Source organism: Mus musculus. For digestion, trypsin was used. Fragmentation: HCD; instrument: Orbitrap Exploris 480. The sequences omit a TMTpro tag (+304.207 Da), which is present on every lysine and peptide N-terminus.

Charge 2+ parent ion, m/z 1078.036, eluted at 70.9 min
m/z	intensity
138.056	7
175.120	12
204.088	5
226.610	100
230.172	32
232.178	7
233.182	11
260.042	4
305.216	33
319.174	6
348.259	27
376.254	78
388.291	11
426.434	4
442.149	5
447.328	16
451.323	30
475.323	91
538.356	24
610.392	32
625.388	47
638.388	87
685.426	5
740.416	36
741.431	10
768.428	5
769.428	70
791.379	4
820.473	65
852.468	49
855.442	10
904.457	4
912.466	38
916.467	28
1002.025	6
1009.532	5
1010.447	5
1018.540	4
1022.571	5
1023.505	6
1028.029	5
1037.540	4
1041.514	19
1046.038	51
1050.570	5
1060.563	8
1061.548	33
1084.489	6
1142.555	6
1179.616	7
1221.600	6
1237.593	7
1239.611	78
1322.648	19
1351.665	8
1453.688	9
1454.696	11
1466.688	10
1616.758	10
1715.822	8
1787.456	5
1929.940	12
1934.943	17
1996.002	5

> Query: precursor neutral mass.
A neutral mass of 2154.057 Da follows from (m/z − 1.00728) × 2.

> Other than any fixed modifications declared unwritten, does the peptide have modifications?
Yes (oxidation on M5).

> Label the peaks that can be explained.
451.323 (y1); 538.356 (y2); 625.388 (y3); 740.416 (y4); 855.442 (y5); 912.466 (y6); 1041.514 (y7); 1142.555 (y8); 1239.611 (y9); 376.254 (b1); 475.323 (b2); 638.388 (b3); 769.428 (b4); 916.467 (b5); 1023.505 (y7-H2O); 1221.600 (y9-H2O); 1322.648 (y10-CH4SO); 1453.688 (y11-CH4SO); 1616.758 (y12-CH4SO); 1715.822 (y13-CH4SO); 852.468 (b5-CH4SO); 1050.570 (b7-CH4SO); 1179.616 (b8-CH4SO); 1351.665 (b10-CH4SO); 1466.688 (b11-CH4SO); 348.259 (a1); 447.328 (a2); 610.392 (a3); 741.431 (a4); 1046.038 (precursor-CH4SO(2+)); 442.149 (int YMM(ox)); 305.216 (whole tag); 1454.696 (y11-CH4SO+i)

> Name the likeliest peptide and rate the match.
AVYMM(ox)PTEGDDSSK (prob. 99%)

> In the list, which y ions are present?
y1, y2, y3, y4, y5, y6, y7, y8 and y9.

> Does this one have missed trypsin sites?
It has none.

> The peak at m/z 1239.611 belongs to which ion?
m/z 1239.611 corresponds to y9, i.e. the last 9 residues (PTEGDDSSK), charge 1+.

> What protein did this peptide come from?
Ubiquitin carboxyl-terminal hydrolase 7 (Usp7, Q6A4J8), residues 242 to 255.